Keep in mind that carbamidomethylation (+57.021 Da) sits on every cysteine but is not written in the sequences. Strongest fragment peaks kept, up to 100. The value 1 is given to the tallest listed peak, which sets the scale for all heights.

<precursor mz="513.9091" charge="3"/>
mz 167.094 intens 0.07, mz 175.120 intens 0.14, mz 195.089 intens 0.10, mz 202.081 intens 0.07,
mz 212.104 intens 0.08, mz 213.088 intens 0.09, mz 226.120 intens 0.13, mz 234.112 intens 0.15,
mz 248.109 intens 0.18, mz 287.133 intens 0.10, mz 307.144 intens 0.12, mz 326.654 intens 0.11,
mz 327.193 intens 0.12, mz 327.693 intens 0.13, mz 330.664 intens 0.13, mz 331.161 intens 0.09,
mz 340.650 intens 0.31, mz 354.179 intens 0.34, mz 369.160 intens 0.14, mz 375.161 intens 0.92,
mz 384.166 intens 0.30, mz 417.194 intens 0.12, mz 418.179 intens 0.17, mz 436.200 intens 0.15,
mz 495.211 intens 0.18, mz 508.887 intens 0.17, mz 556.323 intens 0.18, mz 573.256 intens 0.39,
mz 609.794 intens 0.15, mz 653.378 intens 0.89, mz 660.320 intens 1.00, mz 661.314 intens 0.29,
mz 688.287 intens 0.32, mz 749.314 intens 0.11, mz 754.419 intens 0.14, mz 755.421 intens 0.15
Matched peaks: y2 307.144 | y5 660.320 | y5++ 330.664 | b4 495.211 | b4++ 248.109 | b6++ 340.650 | b7++ 384.166 | y3-H2O 417.194 | y3-NH3 418.179 | b7-H2O 749.314 | b7-H2O++ 375.161 | int GH-CO 167.094 | int GH 195.089 | int NS 202.081 | int PQ 226.120 | int PQQ 354.179
Best candidate: HYGHANSLPQQCK
Assignment confidence: 90%
Runners-up: none close
Theoretical neutral mass: 1538.7048 Da; Error: +0.4 ppm; Taxon: Ruegeria pomeroyi; Precursor neutral mass: 1538.705 Da; Residues whose order the peaks leave open: H1-H4, A5-N6, P9-Q11, C12-K13

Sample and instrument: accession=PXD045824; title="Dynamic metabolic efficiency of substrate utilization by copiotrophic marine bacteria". The study's record names Alteromonas macleodii and Ruegeria pomeroyi DSS-3. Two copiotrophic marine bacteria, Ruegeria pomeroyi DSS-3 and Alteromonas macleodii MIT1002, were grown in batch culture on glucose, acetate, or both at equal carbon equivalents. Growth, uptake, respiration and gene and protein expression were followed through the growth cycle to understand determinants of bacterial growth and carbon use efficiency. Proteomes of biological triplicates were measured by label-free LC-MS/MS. Protein extracts, tryptic digest; trap and C18 Reprosil-Gold nanoLC column, 190 min formic acid/acetonitrile gradient; Orbitrap Fusion, orbitrap MS1 at 240000 resolution, data-dependent ion-trap MS/MS, label-free. Sample details: strain: DSS-3; material: cells; medium: acetate. Proteins were cut into peptides with trypsin. The instrument used was Orbitrap Fusion.